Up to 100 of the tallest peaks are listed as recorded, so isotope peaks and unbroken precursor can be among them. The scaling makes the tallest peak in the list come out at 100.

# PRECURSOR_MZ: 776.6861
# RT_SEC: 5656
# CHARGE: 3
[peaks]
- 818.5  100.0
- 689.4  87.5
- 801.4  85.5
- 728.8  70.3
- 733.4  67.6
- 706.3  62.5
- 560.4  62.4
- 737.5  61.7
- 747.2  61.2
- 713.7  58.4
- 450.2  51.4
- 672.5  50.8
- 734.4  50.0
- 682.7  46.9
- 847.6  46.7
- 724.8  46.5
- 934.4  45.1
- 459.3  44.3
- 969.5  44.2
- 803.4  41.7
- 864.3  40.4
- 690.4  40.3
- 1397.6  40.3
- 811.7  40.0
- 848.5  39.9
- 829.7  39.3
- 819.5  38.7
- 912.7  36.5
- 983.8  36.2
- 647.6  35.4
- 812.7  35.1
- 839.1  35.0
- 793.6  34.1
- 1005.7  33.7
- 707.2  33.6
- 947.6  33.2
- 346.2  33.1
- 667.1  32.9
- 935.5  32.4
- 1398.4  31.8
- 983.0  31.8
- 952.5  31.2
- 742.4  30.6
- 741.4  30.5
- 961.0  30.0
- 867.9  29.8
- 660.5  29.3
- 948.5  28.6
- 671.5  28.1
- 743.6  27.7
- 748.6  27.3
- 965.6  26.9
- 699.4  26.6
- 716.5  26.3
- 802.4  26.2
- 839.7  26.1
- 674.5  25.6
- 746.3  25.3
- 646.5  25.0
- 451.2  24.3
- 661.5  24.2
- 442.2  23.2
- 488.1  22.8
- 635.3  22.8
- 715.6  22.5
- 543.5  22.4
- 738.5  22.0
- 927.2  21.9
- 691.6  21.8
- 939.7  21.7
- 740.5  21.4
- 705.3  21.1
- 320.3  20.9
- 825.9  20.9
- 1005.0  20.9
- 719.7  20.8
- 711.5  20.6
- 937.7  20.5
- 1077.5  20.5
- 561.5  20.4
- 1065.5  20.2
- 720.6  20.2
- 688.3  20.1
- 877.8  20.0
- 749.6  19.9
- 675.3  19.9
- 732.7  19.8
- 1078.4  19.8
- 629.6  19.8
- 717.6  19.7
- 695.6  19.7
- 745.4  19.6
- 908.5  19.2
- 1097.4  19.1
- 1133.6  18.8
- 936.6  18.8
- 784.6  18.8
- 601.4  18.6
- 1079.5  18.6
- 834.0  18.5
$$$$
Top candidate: GDFADEASATTESDIEETLK[+43.0058]R [90%]
Modifications: carbamylation on K20
Monoisotopic mass: 2327.0401 Da
Bond coverage: 14 of 20
Measured neutral mass: 2327.036 Da
Residues whose order the peaks leave open: G1-F3, D5-E6, S8-A9, T11-E12, S13-D14
Fragment matches: y2 346.2 | y3 459.3 | b5-H2O 488.1 | y4 560.4 | y4 isotope 561.5 | b6 635.3 | y11 2+ 682.7 | b7-H2O 688.3 | y5 689.4 | y5 isotope 690.4 | b14 2+ 699.4 | b7 706.3 | b7 isotope 707.2 | y12 2+ 732.7 | y6 818.5 | y6 isotope 819.5 | y15 2+ 847.6 | b9 864.3 | y17 2+ 969.5 | b19-H2O 2+ 983.0 | y18 2+ 1005.0 | b20 2+ 1077.5 | y9 1133.6 | b14 1397.6 | b14 isotope 1398.4

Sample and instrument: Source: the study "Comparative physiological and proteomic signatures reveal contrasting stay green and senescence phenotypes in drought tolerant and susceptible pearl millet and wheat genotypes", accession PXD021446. The study covers Triticum aestivum and [Pennisetum] glaucum subsp. monodii. Comparative physiological and proteomic study of drought stress responses in drought-tolerant and susceptible genotypes of pearl millet (843-22B, ICTP8203) and wheat (White Fife, TRI 5630). Roots, leaves and seeds were collected from well-watered control and drought-stressed plants with four biological replicates per condition to define stay-green and senescence proteome signatures. Sample conditions: extract: total protein, SDS-PAGE pre-fractionated, in-gel tryptic digest. The proteins had been digested by trypsin. Fragmentation: CID; instrument: LTQ Orbitrap Elite. Fragment tolerance: 0.5 m/z.